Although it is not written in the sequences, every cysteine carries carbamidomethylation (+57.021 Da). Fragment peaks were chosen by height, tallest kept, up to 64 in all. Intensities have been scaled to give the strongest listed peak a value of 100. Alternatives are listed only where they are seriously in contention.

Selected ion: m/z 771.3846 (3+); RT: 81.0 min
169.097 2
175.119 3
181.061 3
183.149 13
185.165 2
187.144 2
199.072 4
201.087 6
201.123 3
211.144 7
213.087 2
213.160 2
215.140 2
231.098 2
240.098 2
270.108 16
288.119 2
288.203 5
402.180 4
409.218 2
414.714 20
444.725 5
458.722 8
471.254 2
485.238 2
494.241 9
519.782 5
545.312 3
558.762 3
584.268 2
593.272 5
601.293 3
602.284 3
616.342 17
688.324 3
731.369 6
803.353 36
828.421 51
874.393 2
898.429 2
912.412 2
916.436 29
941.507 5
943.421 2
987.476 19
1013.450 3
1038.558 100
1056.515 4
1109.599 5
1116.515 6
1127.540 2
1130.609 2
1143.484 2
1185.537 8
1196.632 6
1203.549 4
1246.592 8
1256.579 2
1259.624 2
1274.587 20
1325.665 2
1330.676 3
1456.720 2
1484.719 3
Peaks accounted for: 175.119 -> y1+ +R, 288.203 -> y2+ +L, 616.342 -> y6+, 731.369 -> y7+ +D, 828.421 -> y8+ +P, 414.714 -> y8++, 941.507 -> y9+ +L, 471.254 -> y9++, 1038.558 -> y10+ +P, 519.782 -> y10++, 1109.599 -> y11+ +A, 1196.632 -> y12+ +S, 1325.665 -> y13+ +E, 601.293 -> b5+, 688.324 -> b6+ +S, 803.353 -> b7+ +D, 402.180 -> b7++, 916.436 -> b8+ +I, 458.722 -> b8++, 987.476 -> b9+ +A, 494.241 -> b9++, 1116.515 -> b10+ +E, 558.762 -> b10++, 1203.549 -> b11+ +S, 602.284 -> b11++, 1274.587 -> b12+ +A, 1484.719 -> b14+ +PL, 584.268 -> b5-NH3+, 898.429 -> b8-H2O+, 485.238 -> b9-H2O++, 1185.537 -> b11-H2O+, 593.272 -> b11-H2O++, 1256.579 -> b12-H2O+, 1246.592 -> a12+, 1456.720 -> a14+, 169.097 -> internal AP, 183.149 -> internal PL-CO, 187.144 -> internal TL-CO, 201.087 -> internal AE, 201.123 -> internal LS, 211.144 -> internal PL, 213.087 -> internal PD, 215.140 -> internal TL, 270.108 -> internal AES-H2O, 288.119 -> internal AES
Peptide call: DRDTLSDIAESAPLPDAGAELR (confidence 99%)
Elemental formula: C96H158N28O38
Monoisotopic mass: 2311.1292 Da
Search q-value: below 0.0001
Protein: DGQHR domain-containing protein (EHO51_09110, A0A3G8M561)
Protein positions: 2-23
Neutral mass: 2311.132 Da
Order taken from the database: D1-L5, A17-E20

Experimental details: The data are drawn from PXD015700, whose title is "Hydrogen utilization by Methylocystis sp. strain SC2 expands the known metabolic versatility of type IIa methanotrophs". The sample was obtained from Methylocystis hydrogenophila. Recorded for this sample: strain: SC2; material: cells. Peptides were generated by digestion with trypsin. Source instrument: Q Exactive.